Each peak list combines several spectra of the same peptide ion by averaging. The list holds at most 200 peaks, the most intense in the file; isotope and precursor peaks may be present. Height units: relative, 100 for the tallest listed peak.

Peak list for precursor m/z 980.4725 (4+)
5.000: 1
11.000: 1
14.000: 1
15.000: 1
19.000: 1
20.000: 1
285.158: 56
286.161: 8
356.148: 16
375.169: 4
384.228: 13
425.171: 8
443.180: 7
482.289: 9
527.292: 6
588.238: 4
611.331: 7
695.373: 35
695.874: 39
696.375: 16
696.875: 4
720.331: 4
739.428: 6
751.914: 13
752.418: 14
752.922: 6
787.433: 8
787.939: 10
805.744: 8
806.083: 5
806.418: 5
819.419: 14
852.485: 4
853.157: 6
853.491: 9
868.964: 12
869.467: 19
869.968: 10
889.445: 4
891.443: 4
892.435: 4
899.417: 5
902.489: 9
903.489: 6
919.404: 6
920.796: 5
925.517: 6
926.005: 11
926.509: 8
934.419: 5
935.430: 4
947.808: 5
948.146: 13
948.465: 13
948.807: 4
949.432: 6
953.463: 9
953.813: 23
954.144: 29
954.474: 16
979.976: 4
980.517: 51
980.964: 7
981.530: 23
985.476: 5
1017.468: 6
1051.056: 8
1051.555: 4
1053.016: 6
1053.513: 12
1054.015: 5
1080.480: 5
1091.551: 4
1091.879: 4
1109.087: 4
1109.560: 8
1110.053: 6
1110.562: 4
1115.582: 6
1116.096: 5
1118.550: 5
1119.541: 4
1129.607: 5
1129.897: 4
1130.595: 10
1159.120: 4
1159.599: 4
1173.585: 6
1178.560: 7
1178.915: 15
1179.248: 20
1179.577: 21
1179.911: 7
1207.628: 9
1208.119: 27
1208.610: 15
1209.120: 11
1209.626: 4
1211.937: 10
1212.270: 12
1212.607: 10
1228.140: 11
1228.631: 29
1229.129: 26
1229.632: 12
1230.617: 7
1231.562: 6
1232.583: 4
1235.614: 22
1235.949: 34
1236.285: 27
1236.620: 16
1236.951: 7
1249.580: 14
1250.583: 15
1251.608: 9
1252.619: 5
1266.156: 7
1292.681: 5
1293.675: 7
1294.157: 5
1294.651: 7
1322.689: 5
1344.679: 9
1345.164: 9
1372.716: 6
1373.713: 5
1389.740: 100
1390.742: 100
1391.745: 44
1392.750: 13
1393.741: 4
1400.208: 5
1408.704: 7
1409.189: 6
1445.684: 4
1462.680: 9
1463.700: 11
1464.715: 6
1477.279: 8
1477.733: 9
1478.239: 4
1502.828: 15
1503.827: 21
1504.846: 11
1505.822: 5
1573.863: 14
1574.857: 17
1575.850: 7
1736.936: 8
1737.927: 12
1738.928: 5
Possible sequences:
  N(+0.98)VAVFDTAFHQTMPEESYLYALPYN(+0.98)LYKEHGIR | 75%
  NVAVFDTAFHQ(+0.98)TMPEESYLYALPYN(+0.98)LYKEHGIR | 25%
Localization is not certain.
Protein match: Acetate kinase (ackA, P0A6A3); Location: 145-177; Protein's organism: Escherichia coli
Peak labels under the best match:
internal PEE	356.148
internal PEES	443.180
y4	482.289
y5	611.331
y11(2+)	695.874
y11(2+) M+1	696.375
y11(2+) M+2	696.875
y6	739.428
y12(2+)	752.418
y12(2+) M+1	752.922
y13(2+)	787.939
b8	819.419
y14(2+)	869.467
y14(2+) M+1	869.968
y7	902.489
y7 M+1	903.489
y15(2+)	926.005
y15(2+) M+1	926.509
b9-H2O	948.465
b9-NH3	949.432
y17(2+)	1051.056
y17(2+) M+1	1051.555
y27(3+)	1091.551
y27(3+) M+1	1091.879
y18(2+)	1115.582
y18(2+) M+1	1116.096
y28(3+)	1129.897
y9	1130.595
y29(3+)	1178.915
y29(3+) M+1	1179.248
y29(3+) M+2	1179.577
y29(3+) M+3	1179.911
y30(3+)	1211.937
y30(3+) M+1	1212.270
y30(3+) M+2	1212.607
y20(2+)	1228.631
y20(2+) M+1	1229.129
y20(2+) M+2	1229.632
y31(3+)	1235.614
y31(3+) M+1	1235.949
y31(3+) M+2	1236.285
y31(3+) M+3	1236.620
y10	1293.675
y21(2+)	1294.157
y21(2+) M+1	1294.651
y22(2+)	1344.679
y22(2+) M+1	1345.164
y11-H2O	1372.716
y11-H2O M+1	1373.713
y11	1390.742
y11 M+1	1391.745
y11 M+2	1392.750
y11 M+3	1393.741
y23-NH3(2+)	1400.208
y23(2+)	1408.704
y23(2+) M+1	1409.189
b13-H2O	1445.684
b13	1463.700
b13 M+1	1464.715
y12	1503.827
y12 M+1	1504.846
y13	1574.857
y13 M+1	1575.850
y14	1737.927
y14 M+1	1738.928

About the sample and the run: The sample comes from Escherichia coli. The experiment used HCD for fragmentation.